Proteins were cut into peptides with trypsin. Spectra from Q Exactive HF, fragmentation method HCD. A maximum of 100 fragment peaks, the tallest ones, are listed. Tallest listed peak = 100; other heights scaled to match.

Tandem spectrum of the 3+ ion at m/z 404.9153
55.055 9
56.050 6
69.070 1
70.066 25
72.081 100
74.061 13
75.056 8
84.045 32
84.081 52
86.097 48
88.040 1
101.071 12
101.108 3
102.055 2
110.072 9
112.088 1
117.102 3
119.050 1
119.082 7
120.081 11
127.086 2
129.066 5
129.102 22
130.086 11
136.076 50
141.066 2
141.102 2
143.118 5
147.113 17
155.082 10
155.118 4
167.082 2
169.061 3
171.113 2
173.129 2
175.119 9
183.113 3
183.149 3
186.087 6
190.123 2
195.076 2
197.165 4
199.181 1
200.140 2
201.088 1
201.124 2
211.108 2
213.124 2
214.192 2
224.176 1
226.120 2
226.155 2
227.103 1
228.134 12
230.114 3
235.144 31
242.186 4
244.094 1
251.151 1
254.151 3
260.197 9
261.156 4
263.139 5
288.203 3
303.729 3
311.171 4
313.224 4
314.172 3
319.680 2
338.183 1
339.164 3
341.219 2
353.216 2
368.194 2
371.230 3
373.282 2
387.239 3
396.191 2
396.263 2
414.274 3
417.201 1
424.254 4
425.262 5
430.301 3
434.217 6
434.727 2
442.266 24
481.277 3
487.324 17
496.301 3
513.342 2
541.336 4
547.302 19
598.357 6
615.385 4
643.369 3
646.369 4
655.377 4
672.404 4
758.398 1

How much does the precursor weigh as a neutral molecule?
1211.724 Da = 3 × (m/z − 1.00728).

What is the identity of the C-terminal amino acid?
Lysine (K)

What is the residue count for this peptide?
Residue count: 12.

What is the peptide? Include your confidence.
KLEAVGQGGLIK (99%)

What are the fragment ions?
immonium V = 72.081, y1²⁺ = 74.061, immonium E-H2O = 84.045, immonium K-NH3 = 84.081, immonium L/I = 86.097, immonium Q = 101.071, a1 = 101.108, immonium E = 102.055, y1-H2O = 129.102, y1-NH3 = 130.086, y1 = 147.113, b4-NH3²⁺ = 213.124, a2 = 214.192, b2-H2O = 224.176, int AVG = 228.134, b2 = 242.186, y2 = 260.197, int LEA = 314.172, int GGLI = 341.219, b3-H2O = 353.216, b3 = 371.230, y3 = 373.282, a4 = 414.274, b4-H2O = 424.254, y4 = 430.301, b4 = 442.266, y5 = 487.324, a5 = 513.342, b5 = 541.336, b6 = 598.357, y6 = 615.385, y7-NH3 = 655.377, y7 = 672.404
Probable second peptide in the scan: TQVQDFAHIR (3+, m/z 405.55): y1 = 175.119, b2 = 230.114, y2 = 288.203, y3 = 425.262, y4 = 496.301, y5 = 643.369, y6 = 758.398